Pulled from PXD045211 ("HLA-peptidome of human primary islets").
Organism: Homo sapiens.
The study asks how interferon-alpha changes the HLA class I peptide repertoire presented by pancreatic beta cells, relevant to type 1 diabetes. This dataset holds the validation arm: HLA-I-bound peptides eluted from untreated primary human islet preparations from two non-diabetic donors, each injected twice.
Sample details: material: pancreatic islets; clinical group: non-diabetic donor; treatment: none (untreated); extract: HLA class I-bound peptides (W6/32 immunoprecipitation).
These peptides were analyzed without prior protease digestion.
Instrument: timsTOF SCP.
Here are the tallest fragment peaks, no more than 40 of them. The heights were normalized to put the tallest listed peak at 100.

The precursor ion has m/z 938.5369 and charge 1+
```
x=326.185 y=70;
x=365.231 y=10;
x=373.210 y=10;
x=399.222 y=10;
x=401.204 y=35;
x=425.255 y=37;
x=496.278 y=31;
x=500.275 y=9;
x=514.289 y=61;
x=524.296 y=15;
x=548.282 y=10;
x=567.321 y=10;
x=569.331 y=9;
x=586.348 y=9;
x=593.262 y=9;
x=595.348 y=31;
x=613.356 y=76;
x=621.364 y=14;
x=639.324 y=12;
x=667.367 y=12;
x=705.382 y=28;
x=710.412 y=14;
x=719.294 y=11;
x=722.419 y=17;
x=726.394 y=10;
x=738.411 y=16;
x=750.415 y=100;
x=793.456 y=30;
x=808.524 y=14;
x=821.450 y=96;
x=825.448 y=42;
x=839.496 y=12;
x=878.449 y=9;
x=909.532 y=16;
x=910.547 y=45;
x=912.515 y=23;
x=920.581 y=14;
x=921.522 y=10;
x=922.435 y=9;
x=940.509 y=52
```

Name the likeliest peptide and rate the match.
SLAELVHAV
Confidence in the match: very strong

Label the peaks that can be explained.
326.19 [y3 +HAV] | 425.26 [y4 +V] | 667.37 [y6 +EL] | 738.41 [y7 +A] | 401.20 [b4] | 514.29 [b5 +L] | 613.36 [b6 +V] | 750.42 [b7 +H] | 821.45 [b8 +A] | 496.28 [b5-H2O] | 595.35 [b6-H2O] | 373.21 [a4] | 722.42 [a7] | 793.46 [a8] | 921.52 [precursor-NH3]

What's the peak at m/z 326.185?
m/z 326.185 is y3: the last 3 residues (HAV), charge 1+.

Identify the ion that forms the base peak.
m/z 750.415 is labelled b7, which refers to the first 7 residues (SLAELVH), charge 1+.

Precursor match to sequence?
Calc. m/z 938.5306, error +6.8 ppm.

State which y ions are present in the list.
y3, y4, y6 and y7.